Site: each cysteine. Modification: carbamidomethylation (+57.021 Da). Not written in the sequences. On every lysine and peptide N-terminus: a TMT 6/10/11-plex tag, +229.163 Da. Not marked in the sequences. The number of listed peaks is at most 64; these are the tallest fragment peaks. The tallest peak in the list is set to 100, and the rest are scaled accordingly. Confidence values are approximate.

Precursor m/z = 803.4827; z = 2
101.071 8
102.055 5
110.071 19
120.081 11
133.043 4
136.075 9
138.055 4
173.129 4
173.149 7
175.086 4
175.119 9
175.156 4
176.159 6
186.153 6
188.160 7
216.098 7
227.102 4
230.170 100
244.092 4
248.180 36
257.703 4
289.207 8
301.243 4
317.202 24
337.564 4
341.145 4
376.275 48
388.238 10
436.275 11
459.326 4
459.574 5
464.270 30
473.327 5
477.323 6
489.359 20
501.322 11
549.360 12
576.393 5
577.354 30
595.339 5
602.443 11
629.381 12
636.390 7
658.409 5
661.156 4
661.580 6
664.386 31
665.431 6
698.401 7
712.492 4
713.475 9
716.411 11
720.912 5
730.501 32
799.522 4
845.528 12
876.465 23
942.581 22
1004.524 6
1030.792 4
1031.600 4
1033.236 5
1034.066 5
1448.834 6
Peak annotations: 376.28 -> y1 +K | 489.36 -> y2 +L | 602.44 -> y3 +I | 730.50 -> y4 +Q | 845.53 -> y5 +N[Deamidated] | 942.58 -> y6 +P | 317.20 -> b1 +S | 464.27 -> b2 +F | 577.35 -> b3 +L | 664.39 -> b4 +S | 876.47 -> b6 +PN[Deamidated] | 1004.52 -> b7 +Q | 712.49 -> y4-H2O | 713.48 -> y4-NH3 | 289.21 -> a1 | 436.28 -> a2 | 549.36 -> a3 | 636.39 -> a4 | 216.10 -> int N[Deamidated]Q-CO | 244.09 -> int N[Deamidated]Q | 341.15 -> int PN[Deamidated]Q | 101.07 -> Q immonium | 120.08 -> F immonium | 230.17 -> intact tag
Candidates:
#1 SFLSPN[Deamidated]QILK (very strong)
Calculated monoisotopic mass: 1604.9543 Da | Mass error: -2.2 ppm | Explained intensity: 63% | Bonds covered: 9 of 9 | Taxon: Mus musculus | Measured neutral mass: 1604.951 Da

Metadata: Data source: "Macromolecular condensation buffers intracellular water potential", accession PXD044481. Source species: Mus musculus. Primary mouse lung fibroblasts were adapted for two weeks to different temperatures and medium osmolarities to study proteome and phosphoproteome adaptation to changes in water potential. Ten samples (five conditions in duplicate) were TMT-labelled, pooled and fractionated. Sample details: material: primary lung fibroblasts; tmt channels: control, hypoosmotic, hyperosmotic, low temperature, high temperature (duplicates) mixed in one run. Proteolysis was carried out with trypsin. Which instrument and fragmentation? Q Exactive and HCD.